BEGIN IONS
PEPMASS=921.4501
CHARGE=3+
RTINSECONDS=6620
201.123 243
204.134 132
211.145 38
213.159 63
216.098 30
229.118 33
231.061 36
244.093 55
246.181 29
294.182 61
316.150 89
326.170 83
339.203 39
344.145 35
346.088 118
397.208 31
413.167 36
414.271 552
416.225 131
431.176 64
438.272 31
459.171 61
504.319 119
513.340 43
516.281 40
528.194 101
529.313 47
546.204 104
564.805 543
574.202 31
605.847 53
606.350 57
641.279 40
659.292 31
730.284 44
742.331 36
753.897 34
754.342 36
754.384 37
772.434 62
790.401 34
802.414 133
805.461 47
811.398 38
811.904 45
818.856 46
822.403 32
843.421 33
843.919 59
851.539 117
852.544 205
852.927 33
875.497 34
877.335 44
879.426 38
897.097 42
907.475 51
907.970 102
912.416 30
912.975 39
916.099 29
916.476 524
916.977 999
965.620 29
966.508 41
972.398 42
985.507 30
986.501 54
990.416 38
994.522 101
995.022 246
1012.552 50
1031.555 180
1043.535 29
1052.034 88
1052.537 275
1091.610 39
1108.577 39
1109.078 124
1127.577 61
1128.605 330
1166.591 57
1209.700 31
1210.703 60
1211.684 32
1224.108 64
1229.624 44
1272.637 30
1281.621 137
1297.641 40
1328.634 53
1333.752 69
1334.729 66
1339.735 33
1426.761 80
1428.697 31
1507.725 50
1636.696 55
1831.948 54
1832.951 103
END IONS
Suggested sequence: SLDDDLDGVPLDATEDSKKN[+0.9840]EPIFK
Estimated probability: 0.70
Runners-up: none in contention
Fragment matches: y16^2+ (916.977) | y19^2+ (1052.537) | y18^2+ (995.022) | b2 (201.123) | y23^2+ (1281.621) | y3^2+ (204.134) | y20^2+ (1109.078) | y4 (504.319) | int(DDD) (346.088) | b5 (546.204) | y16 (1832.951) | y16-H2O^2+ (907.970) | b5-H2O (528.194) | b3 (316.150) | b4 (431.176) | y22^2+ (1224.108) | y2 (294.182) | y21^2+ (1166.591) | y18-NH3^2+ (986.501) | y14^2+ (811.904) | y17^2+ (966.508) | b6-H2O (641.279) | y9 (1091.610) | y13^2+ (754.384) | b4-H2O (413.167) | int(LDD) (344.145) | b6 (659.292) | int(PLDA) (397.208) | b9-H2O (912.416) | y19-H2O^2+ (1043.535)

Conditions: The study's record names Homo sapiens and Mus musculus. Proteins were proteolysed with trypsin. These spectra were measured on Q Exactive.